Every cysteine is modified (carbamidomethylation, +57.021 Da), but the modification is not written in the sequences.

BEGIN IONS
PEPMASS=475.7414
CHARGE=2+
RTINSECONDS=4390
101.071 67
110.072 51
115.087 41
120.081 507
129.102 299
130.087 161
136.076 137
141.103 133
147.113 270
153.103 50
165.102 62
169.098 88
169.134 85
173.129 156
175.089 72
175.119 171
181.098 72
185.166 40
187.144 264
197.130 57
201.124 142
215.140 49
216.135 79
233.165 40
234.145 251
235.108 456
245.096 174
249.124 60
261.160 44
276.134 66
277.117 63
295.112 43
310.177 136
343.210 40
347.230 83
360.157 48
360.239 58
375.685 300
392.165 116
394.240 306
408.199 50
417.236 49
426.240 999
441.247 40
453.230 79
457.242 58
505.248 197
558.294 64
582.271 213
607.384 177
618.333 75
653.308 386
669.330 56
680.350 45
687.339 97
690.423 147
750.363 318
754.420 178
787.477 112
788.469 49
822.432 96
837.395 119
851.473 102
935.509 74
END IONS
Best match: ISPAEMFR
Match probability: 99%
PTMs: none | Elemental formula: C42H67N11O12S | Precursor error: -0.9 ppm | Intensity explained: 26% | Backbone bonds with an ion: 6 of 7 | Stretches of unproven order: M6-F7
Annotation:
ion	m/z
y1	175.119
y3	453.230
y4	582.271
y5	653.308
y6	750.363
y6^2+	375.685
y7	837.395
b2	201.124
a2	173.129
Imm-F	120.081
Probable second peptide in the scan: VPM[Oxidation]FIISK (2+), giving y1 147.113, b2 197.130, y2 234.145, y3 347.230, y5 607.384, y6 754.420, y7 851.473

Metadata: Material from Bombyx mori was analysed. The sample: material: whole animal; time: pupa, day 3 post-pupation; stage: pupa. Protein cleavage by trypsin. Fragmentation was carried out by HCD, with Orbitrap Exploris 480 as the instrument.